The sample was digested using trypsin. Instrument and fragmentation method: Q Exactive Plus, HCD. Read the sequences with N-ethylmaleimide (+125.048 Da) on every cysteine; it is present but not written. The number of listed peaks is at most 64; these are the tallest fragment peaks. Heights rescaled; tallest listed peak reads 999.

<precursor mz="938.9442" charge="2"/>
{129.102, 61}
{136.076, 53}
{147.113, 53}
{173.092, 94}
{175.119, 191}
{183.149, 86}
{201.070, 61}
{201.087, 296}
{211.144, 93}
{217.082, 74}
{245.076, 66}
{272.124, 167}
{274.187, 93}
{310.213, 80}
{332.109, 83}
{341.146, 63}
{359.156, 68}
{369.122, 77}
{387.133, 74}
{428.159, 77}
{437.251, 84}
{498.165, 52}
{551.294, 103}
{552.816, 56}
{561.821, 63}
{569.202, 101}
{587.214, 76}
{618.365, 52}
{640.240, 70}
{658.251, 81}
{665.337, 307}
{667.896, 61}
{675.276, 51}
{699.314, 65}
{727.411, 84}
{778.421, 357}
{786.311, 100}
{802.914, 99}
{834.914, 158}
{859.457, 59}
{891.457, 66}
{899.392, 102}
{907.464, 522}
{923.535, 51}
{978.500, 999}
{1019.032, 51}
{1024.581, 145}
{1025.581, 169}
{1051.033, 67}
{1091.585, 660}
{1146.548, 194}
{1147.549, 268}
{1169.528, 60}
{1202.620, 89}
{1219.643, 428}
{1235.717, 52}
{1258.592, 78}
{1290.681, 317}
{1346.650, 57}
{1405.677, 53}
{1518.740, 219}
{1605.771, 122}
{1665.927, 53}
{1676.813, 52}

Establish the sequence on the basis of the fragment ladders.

The precursor ion (m/z 938.9442, charge 2+) has a neutral mass of 1875.874 Da.

y fragments, read from the C-terminus, starting with one water and one proton (19.018):
y1 175.119: +156.101 = R
y2 274.187: +99.068 = V
y3 437.251: +163.064 = Y
y4 551.294: +114.043 = N
y5 665.337: +114.043 = N
y6 778.421: +113.084 = L/I
y7 907.464: +129.043 = E
y8 978.500: +71.036 = A
y9 1091.585: +113.085 = L/I
y10 1219.643: +128.058 = Q
y11 1290.681: +71.038 = A
y12 1518.740: +228.059 = C(+125.05)
y13 1605.771: +87.031 = S
y14 1676.813: +71.042 = A
From the final y ion to the whole peptide (MH+): 200.07 = a gap that could be A + E

b ladder as read from the N-terminus, with a proton (1.007) as the base:
b2 201.087: +200.080 = a gap that could be A + E
b3 272.124: +71.037 = A
b4 359.156: +87.032 = S
b5 587.214: +228.058 = C(+125.05)
b6 658.251: +71.037 = A
b7 786.311: +128.060 = Q
b8 899.392: +113.081 = L/I

From these steps alone: [200.080 Da]ASCAQLAELNNYVR. Read L as L or I.

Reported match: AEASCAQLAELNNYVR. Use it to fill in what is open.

The gap of 200.080 is AE, calculated 200.080.
Total: 1875.879 Da calculated, 1875.874 Da from the precursor.

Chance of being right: 0.99
Matched peaks: 136.076 -> Imm-Y | 173.092 -> a2 | 175.119 -> y1 | 201.087 -> b2 | 272.124 -> b3 | 274.187 -> y2 | 341.146 -> b4-18 | 359.156 -> b4 | 369.122 -> int. ASC-18 | 387.133 -> int. ASC | 428.159 -> int. CAQ | 437.251 -> y3 | 551.294 -> y4 | 569.202 -> b5-18 | 587.214 -> b5 | 640.240 -> b6-18 | 658.251 -> b6 | 665.337 -> y5 | 778.421 -> y6 | 786.311 -> b7 | 899.392 -> b8 | 907.464 -> y7 | 978.500 -> y8 | 1091.585 -> y9 | 1202.620 -> y10-17 | 1219.643 -> y10 | 1290.681 -> y11 | 1518.740 -> y12 | 1605.771 -> y13 | 1676.813 -> y14